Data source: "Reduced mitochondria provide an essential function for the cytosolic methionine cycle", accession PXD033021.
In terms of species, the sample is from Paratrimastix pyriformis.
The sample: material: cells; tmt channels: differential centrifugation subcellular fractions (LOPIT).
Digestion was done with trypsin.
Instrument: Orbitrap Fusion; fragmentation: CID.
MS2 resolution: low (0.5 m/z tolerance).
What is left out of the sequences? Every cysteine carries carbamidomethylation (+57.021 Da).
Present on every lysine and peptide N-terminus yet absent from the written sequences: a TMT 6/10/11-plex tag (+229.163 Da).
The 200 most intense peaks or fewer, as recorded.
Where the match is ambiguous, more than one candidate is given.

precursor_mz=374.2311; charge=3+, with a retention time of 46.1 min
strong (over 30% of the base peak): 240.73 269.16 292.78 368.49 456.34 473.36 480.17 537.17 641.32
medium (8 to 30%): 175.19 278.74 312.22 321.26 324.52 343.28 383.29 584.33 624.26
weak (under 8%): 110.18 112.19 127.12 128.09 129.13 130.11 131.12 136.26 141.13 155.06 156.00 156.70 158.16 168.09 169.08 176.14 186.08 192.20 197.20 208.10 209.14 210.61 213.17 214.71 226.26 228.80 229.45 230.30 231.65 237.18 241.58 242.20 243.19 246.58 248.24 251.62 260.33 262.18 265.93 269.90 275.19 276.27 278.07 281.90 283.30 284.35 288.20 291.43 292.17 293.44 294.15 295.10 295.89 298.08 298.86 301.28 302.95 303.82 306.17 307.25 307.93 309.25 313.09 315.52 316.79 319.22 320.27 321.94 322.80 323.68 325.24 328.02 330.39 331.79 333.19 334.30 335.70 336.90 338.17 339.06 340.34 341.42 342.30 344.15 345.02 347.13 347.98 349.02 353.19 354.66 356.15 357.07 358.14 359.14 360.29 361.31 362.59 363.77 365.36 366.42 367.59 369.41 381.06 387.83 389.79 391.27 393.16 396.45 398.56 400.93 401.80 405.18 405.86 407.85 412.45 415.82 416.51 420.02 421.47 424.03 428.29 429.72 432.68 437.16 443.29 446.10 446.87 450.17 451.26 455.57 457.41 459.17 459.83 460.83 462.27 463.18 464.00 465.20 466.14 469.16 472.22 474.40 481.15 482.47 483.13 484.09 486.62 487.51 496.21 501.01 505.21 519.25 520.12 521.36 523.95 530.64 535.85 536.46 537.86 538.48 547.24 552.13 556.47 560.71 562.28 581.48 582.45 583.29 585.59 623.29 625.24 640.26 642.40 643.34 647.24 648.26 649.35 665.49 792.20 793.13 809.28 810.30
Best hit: LLQGPAHR [99%]
Molecular formula: C47[13C]4H86N15[15N]O12; Mass error: -0.1 ppm; Explained intensity: 70%; Bond coverage: 7 of 7; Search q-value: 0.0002; Species: Paratrimastix pyriformis; Residues the ladder does not order: none
Fragment matches:
y1: 175.19
y2: 312.22
y2^2+: 156.70
y3: 383.29
y4: 480.17
y4^2+: 240.73
y5: 537.17
y5^2+: 269.16
b1: 343.28
b2: 456.34
b3: 584.33
b3^2+: 292.78
b4: 641.32
b4^2+: 321.26
p-H2O^3+: 368.49
b2 isotope: 457.41
y4 isotope: 481.15
b4 isotope: 642.40